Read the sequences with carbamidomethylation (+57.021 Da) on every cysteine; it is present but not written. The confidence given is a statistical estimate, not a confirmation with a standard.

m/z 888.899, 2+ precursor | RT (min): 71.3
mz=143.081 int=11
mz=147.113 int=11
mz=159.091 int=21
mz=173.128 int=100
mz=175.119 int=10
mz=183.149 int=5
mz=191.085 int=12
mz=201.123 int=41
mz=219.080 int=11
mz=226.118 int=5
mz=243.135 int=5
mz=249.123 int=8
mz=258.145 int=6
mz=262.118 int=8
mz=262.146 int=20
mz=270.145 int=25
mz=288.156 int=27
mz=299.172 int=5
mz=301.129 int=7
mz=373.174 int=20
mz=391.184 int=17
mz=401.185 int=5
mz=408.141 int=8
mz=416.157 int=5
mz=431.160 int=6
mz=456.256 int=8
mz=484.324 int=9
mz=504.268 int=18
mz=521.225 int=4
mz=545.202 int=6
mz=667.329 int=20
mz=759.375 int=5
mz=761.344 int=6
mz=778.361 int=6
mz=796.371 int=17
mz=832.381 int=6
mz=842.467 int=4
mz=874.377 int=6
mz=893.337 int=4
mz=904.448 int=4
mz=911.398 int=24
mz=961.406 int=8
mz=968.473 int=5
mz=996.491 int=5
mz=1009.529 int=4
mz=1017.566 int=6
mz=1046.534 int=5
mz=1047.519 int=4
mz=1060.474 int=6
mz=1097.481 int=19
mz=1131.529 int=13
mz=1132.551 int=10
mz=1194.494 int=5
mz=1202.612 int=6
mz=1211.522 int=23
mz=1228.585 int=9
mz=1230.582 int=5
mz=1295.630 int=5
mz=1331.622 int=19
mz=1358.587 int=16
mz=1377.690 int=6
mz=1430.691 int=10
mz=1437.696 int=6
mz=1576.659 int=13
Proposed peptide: TVSMFNWDEYIEDK 99%
Monoisotopic mass: 1775.7713 Da
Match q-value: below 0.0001
Protein's organism: Zalophus californianus
Precursor neutral mass: 1775.783 Da
Order taken from the database: T1-V2, E12-D13
Fragment ions:
  147.113 y1
  159.091 Imm-W
  173.128 a2
  191.085 int(SM-CO)
  201.123 b2
  219.080 int(SM)
  243.135 int(IE)
  262.118 int(FN)
  270.145 b3-H2O
  288.156 b3
  301.129 int(NW)
  373.174 y3-H2O
  391.184 y3
  401.185 b4-H2O
  408.141 int(DEY)
  416.157 int(NWD)
  504.268 y4
  521.225 int(DEYI)
  545.202 int(NWDE)
  667.329 y5
  778.361 y6-H2O
  796.371 y6
  911.398 y7
  1097.481 y8
  1194.494 y9-NH3
  1211.522 y9
  1358.587 y10
  1576.659 y12

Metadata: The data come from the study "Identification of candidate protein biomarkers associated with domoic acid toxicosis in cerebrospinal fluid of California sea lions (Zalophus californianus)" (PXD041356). The sample originates from Zalophus californianus. The sample: material: cerebrospinal fluid; setting: stranded animals in rehabilitation, collected post-mortem. Proteins were subjected to digestion with trypsin. Measurements were performed with Orbitrap Fusion Lumos as the instrument.